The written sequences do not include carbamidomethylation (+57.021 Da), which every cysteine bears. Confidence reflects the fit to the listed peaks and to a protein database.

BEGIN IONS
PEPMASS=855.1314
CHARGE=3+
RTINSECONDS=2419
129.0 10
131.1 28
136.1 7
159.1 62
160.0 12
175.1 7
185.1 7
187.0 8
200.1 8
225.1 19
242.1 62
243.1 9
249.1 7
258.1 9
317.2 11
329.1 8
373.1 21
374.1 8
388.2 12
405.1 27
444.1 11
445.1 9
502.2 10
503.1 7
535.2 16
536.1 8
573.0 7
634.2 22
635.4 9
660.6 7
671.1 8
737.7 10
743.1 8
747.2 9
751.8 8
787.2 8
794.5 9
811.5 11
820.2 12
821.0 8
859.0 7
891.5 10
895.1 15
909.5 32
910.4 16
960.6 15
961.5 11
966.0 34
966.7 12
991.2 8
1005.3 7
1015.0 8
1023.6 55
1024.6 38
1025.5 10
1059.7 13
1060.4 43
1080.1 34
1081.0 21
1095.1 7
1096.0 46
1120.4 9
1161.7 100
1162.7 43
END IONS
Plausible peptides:
  LQYLDLTENRLEALAADVFAGLK, probability 0.99
PTMs: none; Formula: C116H187N29O36; Mass error: +1.2 ppm; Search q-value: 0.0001
Fragment assignments: y1-H2O = 129.0, imm Y = 136.1, y3 2+ = 159.1, b2-NH3 = 225.1, b2 = 242.1, y3 = 317.2, y4 = 388.2, b3 = 405.1, y5 = 535.2, y16 3+ = 573.0, y6 = 634.2, y6 13C = 635.4, y14 2+ = 737.7, y15 2+ = 794.5, y8 = 820.2, y8 13C = 821.0, y16 2+ = 859.0, y9 = 891.5, y17 2+ = 909.5, y18 2+ = 966.0, y19 2+ = 1023.6, y20 2+ = 1080.1, y21 2+ = 1161.7

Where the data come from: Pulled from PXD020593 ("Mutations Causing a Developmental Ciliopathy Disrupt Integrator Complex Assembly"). Species in the dataset: Drosophila melanogaster and Homo sapiens. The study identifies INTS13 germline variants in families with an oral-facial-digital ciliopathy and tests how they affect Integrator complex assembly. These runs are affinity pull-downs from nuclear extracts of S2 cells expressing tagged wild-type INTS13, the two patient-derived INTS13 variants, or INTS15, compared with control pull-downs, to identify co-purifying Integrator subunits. Sample conditions: strain: S2. Proteins were digested with trypsin. Analysis was carried out on Orbitrap Fusion. Low-resolution MS/MS; allow 0.5 m/z on fragment masses.